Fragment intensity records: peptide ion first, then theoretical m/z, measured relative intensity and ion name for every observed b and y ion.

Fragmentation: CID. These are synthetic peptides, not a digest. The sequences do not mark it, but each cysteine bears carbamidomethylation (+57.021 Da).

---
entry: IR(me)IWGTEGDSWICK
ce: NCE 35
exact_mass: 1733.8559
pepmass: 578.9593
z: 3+
masses: [199.150, 284.208, 292.189, 303.657, 307.143, 320.700, 347.173, 371.224, 397.292, 404.687, 420.228, 433.197, 435.745, 464.256, 497.719, 521.769, 548.242, 565.285, 583.371, 606.307, 640.393, 658.325, 669.793, 693.339, 714.867, 726.335, 741.441, 794.882, 808.366, 811.393, 865.387, 870.483, 927.505, 994.430, 1042.532, 1129.564, 1315.643]
heights: [3, 8, 2, 5, 42, 2, 13, 21, 10, 10, 65, 36, 58, 37, 29, 61, 87, 70, 12, 52, 24, 100, 6, 46, 39, 9, 66, 98, 28, 4, 90, 33, 10, 13, 5, 2, 1]
ion: ["b3 2+", "b2", "b4 2+", "y4 2+", "y2", "b5 2+", "y5 2+", "b6 2+", "b3", "y6 2+", "y3", "y7 2+", "b7 2+", "b8 2+", "y8 2+", "b9 2+", "y9 2+", "b10 2+", "b4", "y4", "b5", "b11 2+", "y11 2+", "y5", "b12 2+", "y12 2+", "b6", "b13 2+", "y6", "y13 2+", "y7", "b7", "b8", "y8", "b9", "b10", "b11"]

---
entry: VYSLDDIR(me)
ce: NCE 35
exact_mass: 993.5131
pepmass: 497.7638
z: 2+
masses: [189.135, 263.139, 302.219, 350.171, 366.698, 417.246, 448.230, 463.255, 532.273, 578.282, 645.357, 693.309, 732.389, 806.393, 895.452]
heights: [4, 34, 16, 7, 2, 7, 3, 3, 13, 4, 8, 10, 100, 3, 3]
ion: ["y1", "b2", "y2", "b3", "y6 2+", "y3", "y7 2+", "b4", "y4", "b5", "y5", "b6", "y6", "b7", "y7"]

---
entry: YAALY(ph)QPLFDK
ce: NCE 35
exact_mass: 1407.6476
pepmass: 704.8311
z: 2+
masses: [235.108, 262.140, 306.145, 374.205, 409.208, 419.229, 522.292, 552.262, 587.781, 619.345, 623.299, 662.259, 747.404, 790.317, 887.370, 990.433, 1000.454, 1103.517, 1147.522, 1174.554, 1245.592, 1262.549]
heights: [15, 7, 22, 3, 17, 7, 2, 14, 100, 39, 9, 20, 21, 17, 1, 87, 15, 42, 10, 30, 2, 5]
ion: ["b2", "y2", "b3", "y6 2+", "y3", "b4", "y4", "y8 2+", "y9 2+", "y5", "y10 2+", "b5", "y6", "b6", "b7", "y7", "b8", "y8", "b9", "y9", "y10", "b10"]

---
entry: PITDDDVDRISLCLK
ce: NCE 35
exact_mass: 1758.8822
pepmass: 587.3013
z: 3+
masses: [211.144, 445.268, 514.238, 542.246, 552.316, 570.780, 609.829, 657.273, 667.343, 724.856, 775.380, 831.922]
heights: [3, 2, 1, 1, 6, 1, 5, 2, 8, 7, 100, 7]
ion: ["b2", "y7 2+", "b9 2+", "b5", "y9 2+", "b10 2+", "y10 2+", "b6", "y11 2+", "y12 2+", "y13 2+", "y14 2+"]

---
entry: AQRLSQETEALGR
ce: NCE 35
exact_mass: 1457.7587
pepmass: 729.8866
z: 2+
masses: [232.140, 323.680, 342.693, 345.224, 356.204, 407.214, 416.262, 452.230, 457.738, 469.288, 495.746, 522.259, 545.304, 556.320, 557.778, 614.320, 630.339, 642.831, 646.352, 684.379, 694.368, 775.394, 813.421, 903.453, 914.469, 990.485, 1043.512, 1103.569, 1114.549, 1227.633, 1284.654]
heights: [7, 1, 2, 10, 31, 3, 88, 7, 5, 9, 3, 8, 15, 10, 8, 3, 32, 2, 86, 18, 10, 28, 69, 28, 11, 93, 100, 88, 48, 31, 38]
ion: ["y2", "y6 2+", "b6 2+", "y3", "b3", "b7 2+", "y4", "y8 2+", "b8 2+", "b4", "y9 2+", "b9 2+", "y5", "b5", "b10 2+", "b11 2+", "y11 2+", "b12 2+", "y6", "b6", "y12 2+", "y7", "b7", "y8", "b8", "y9", "b9", "y10", "b10", "b11", "b12"]